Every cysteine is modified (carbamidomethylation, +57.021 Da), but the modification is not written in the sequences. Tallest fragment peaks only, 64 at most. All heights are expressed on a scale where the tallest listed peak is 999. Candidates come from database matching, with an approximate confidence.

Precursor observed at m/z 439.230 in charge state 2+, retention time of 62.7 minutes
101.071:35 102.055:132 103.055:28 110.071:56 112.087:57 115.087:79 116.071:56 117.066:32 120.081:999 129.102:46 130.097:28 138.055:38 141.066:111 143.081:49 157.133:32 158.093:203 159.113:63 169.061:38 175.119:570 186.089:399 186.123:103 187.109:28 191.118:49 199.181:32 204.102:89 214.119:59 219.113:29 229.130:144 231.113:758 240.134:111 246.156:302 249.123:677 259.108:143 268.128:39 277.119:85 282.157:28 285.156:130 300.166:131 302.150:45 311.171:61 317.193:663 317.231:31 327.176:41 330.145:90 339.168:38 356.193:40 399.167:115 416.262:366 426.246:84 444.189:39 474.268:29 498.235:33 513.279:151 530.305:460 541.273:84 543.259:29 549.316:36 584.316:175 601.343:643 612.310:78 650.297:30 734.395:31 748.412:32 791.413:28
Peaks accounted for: 175.119 [y1 +R]; 246.156 [y2 +A]; 317.193 [y3 +A]; 416.262 [y4 +V]; 530.305 [y5 +N]; 601.343 [y6 +A]; 748.412 [y7 +F]; 277.119 [b2 +EF]; 158.093 [y1-NH3]; 229.130 [y2-NH3]; 300.166 [y3-NH3]; 513.279 [y5-NH3]; 584.316 [y6-NH3]; 259.108 [b2-H2O]; 330.145 [b3-H2O]; 444.189 [b4-H2O]; 543.259 [b5-H2O]; 102.055 [a1]; 249.123 [a2]; 115.087 [int AA-CO]; 143.081 [int AA]; 186.089 [int AN]; 186.123 [int NV-CO]; 191.118 [int FA-CO]; 214.119 [int NV]; 219.113 [int FA]; 285.156 [int ANV]; 356.193 [int ANVA]; 112.087 [immonium R-NH3]; 120.081 [immonium F]
Ranking:
* EFANVAAR - 99%
Mods: none
Molecular formula: C38H60N12O12
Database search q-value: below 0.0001
From protein: Adenylosuccinate lyase (purB, A0ABR4RCY5)
Location: 186-193
Organism: Bordetella bronchiseptica

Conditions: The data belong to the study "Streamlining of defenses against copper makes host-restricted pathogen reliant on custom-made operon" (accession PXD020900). Source species: Bordetella bronchiseptica. Recorded for this sample: material: cells; medium: Stainer-Scholte medium. Proteolysis was carried out with trypsin. The instrument used was Q Exactive.